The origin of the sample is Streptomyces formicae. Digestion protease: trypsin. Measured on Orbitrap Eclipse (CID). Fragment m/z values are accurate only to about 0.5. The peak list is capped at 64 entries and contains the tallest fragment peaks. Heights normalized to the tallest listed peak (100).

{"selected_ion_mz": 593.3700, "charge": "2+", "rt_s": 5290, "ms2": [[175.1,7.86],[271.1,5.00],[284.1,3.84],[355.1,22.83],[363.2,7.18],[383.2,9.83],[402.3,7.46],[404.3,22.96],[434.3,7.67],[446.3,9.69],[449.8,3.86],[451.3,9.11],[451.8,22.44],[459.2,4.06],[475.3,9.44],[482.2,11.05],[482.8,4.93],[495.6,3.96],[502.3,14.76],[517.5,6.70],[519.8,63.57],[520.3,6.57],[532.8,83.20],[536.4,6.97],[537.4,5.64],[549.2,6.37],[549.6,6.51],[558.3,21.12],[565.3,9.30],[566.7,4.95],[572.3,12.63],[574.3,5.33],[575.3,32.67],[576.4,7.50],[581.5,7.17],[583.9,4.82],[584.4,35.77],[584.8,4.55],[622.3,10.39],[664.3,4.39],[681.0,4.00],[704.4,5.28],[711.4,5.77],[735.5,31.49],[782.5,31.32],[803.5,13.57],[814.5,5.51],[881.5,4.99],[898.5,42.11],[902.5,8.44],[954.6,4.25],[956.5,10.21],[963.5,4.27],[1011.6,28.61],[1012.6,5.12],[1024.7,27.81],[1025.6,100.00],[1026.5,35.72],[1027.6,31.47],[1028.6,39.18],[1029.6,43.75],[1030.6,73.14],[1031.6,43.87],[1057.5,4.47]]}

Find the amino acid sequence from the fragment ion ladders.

The 2+ precursor ion, m/z 593.3700, has neutral mass 1184.725 Da.

From a start of water plus a proton (19.018), the y ions read from the C-terminal end:
y1 175.1: +156.1 = R
y3 451.3: +276.2 = possibly E + F, or E + M(+15.99), or L/I + Y (order not shown)
y5 711.4: +260.1 = possibly E + M, or F + L/I, or L/I + M(+15.99), or P + Y (order not shown)
y6 782.5: +71.1 = A
Gap from the last y ion to MH+: 403.2 = V with the terminal +304.21

b ladder, starting at 1.007 for a proton, read from the N-terminus:
b1 404.3: +403.3 = V with the terminal +304.21
b2 475.3: +71.0 = A
b3 622.3: +147.0 = F
b4 735.5: +113.2 = L/I
b5 898.5: +163.0 = Y
b6 1011.6: +113.1 = L/I
From the final b ion to the full peptide (MH+, water subtracted): 156.1 = R

The matched peptide is [TMTpro]-VAFLYLR, calculated mass 1184.724 Da. These steps cannot tell L from I.

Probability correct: 99%
Ions assigned: 175.1 (y1 +R) | 451.3 (y3 +YL) | 711.4 (y5 +FL) | 782.5 (y6 +A) | 404.3 (b1 +[TMTpro]-V) | 475.3 (b2 +A) | 622.3 (b3 +F) | 735.5 (b4 +L) | 898.5 (b5 +Y) | 1011.6 (b6 +L) | 271.1 (y2-17) | 434.3 (y3-17) | 881.5 (b5-17) | 584.4 (p-18^2) | 1012.6 (b6 13C)